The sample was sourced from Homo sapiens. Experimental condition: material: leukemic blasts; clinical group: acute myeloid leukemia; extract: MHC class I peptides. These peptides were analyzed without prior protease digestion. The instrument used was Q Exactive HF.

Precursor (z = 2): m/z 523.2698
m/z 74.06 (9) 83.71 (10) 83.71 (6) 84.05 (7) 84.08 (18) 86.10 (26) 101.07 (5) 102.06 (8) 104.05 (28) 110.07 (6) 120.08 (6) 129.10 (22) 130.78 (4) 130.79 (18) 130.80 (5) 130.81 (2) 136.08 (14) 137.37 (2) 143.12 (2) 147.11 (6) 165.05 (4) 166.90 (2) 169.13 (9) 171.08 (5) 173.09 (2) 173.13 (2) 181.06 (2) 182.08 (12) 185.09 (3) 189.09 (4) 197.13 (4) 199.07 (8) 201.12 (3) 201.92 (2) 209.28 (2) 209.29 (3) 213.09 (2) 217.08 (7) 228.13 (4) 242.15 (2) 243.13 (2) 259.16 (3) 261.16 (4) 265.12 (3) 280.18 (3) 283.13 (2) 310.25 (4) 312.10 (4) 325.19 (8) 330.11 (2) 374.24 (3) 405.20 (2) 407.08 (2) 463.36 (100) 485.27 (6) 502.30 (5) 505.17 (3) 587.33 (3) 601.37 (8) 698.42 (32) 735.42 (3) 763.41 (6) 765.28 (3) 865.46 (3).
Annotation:
| m/z | ion |
|---|---|
| 84.05 | Imm-E-H2O |
| 84.08 | Imm-K-NH3 |
| 86.10 | Imm-L/I |
| 101.07 | Imm-Q |
| 102.06 | a1 |
| 104.05 | Imm-M |
| 129.10 | y1-H2O |
| 147.11 | y1 |
| 189.09 | a2 |
| 199.07 | b2-H2O |
| 217.08 | b2 |
| 261.16 | y2 |
| 325.19 | internal-PVQ |
| 330.11 | b3-H2O |
| 374.24 | y3 |
| 485.27 | y4-NH3 |
| 502.30 | y4 |
| 601.37 | y5 |
| 698.42 | y6 |
Assignment: ESMPVQLNK
Match probability: 99%
PTMs: none | Elemental formula: C44H76N12O15S | Precursor error: -2.2 ppm | From protein: TBC1 domain family member 5 (TBC1D5, Q92609) | Observed mass: 1044.525 Da | Order taken from the database: E1-S2